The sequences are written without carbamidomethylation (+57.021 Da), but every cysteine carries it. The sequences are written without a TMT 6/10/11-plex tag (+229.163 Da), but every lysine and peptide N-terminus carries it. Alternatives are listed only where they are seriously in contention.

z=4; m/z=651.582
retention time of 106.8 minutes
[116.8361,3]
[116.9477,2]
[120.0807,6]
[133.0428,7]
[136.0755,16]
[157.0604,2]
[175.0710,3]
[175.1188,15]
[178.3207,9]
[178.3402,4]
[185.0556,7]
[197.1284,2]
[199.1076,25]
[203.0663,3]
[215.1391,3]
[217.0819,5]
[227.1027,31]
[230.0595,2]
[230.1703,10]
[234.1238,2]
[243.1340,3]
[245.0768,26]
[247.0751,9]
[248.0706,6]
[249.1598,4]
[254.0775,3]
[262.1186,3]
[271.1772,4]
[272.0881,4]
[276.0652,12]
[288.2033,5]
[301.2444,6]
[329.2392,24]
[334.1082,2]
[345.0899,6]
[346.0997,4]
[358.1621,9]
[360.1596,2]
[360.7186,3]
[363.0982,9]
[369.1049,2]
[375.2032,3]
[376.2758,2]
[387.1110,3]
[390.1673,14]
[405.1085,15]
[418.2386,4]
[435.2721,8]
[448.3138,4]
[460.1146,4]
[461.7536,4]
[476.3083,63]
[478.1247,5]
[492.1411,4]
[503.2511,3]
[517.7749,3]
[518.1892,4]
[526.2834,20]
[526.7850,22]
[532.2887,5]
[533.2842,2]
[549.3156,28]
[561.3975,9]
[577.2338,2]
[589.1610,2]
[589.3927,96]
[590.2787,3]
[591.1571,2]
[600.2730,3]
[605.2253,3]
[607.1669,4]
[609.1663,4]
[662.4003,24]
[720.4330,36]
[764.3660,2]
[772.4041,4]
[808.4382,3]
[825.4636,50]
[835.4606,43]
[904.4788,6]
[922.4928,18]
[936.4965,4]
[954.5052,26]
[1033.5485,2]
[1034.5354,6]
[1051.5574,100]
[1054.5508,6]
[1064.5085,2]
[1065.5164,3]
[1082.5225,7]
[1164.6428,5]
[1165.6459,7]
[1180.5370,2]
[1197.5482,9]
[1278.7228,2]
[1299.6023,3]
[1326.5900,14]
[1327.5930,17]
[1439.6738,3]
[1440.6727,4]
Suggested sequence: VFIMDSCDELIPEYLNFIR
Match confidence: 0.99
Also possible: none
Theoretical neutral mass: 2602.3014 Da
Cleavages seen: 18 of 18
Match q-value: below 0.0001
Protein's organism: Homo sapiens
Interpreted peaks:
- 120.0807: imm. F
- 133.0428: imm. C(cam)
- 136.0755: imm. Y
- 175.0710: internal-DS-28
- 175.1188: y1
- 185.0556: internal-DS-18
- 199.1076: internal-PE-28
- 203.0663: internal-DS
- 215.1391: internal-EL-28
- 217.0819: internal-DE-28
- 227.1027: internal-PE
- 230.0595: internal-SC-18
- 230.1703: cleaved tag
- 234.1238: internal-NF-28
- 243.1340: internal-EL
- 245.0768: internal-DE
- 247.0751: internal-MD
- 248.0706: internal-SC
- 262.1186: internal-NF
- 271.1772: y2-17
- 276.0652: internal-CD
- 288.2033: y2
- 301.2444: a1
- 329.2392: b1
- 334.1082: internal-MDS
- 345.0899: internal-DSC-18
- 358.1621: internal-DEL
- 360.1596: internal-IMD
- 363.0982: internal-DSC
- 375.2032: internal-LNF
- 390.1673: internal-PEY
- 405.1085: internal-CDE
- 435.2721: y3
- 448.3138: a2
- 476.3083: b2
- 478.1247: internal-DSCD
- 492.1411: internal-SCDE
- 503.2511: internal-IPEY
- 517.7749: y8-17^2
- 518.1892: internal-CDEL
- 526.2834: y8^2
- 526.7850: y8^2 M+1
- 532.2887: y4-17
- 549.3156: y4
- 561.3975: a3
- 589.3927: b3
- 662.4003: y5
- 720.4330: b4
- 764.3660: internal-PEYLNF
- 808.4382: y6-17
- 825.4636: y6
- 835.4606: b5
- 904.4788: b6-18
- 922.4928: b6
- 936.4965: y7-18
- 954.5052: y7
- 1033.5485: y8-18
- 1034.5354: y8-17
- 1051.5574: y8
- 1064.5085: y17^2
- 1082.5225: b7
- 1164.6428: y9
- 1197.5482: b8
- 1326.5900: b9
- 1327.5930: b9 M+1
- 1439.6738: b10
- 1440.6727: b10 M+1

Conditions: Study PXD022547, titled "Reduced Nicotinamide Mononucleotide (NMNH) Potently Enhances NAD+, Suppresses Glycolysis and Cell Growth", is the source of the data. In terms of species, the sample is from Homo sapiens. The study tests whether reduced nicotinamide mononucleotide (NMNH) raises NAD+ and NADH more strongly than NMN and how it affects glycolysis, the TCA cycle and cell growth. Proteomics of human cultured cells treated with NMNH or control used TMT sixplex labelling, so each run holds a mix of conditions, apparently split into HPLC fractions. Experimental condition: material: cultured cells. Enzyme used for proteolysis: trypsin. The fragmentation method was HCD, and the measurements were made on Orbitrap Fusion Lumos.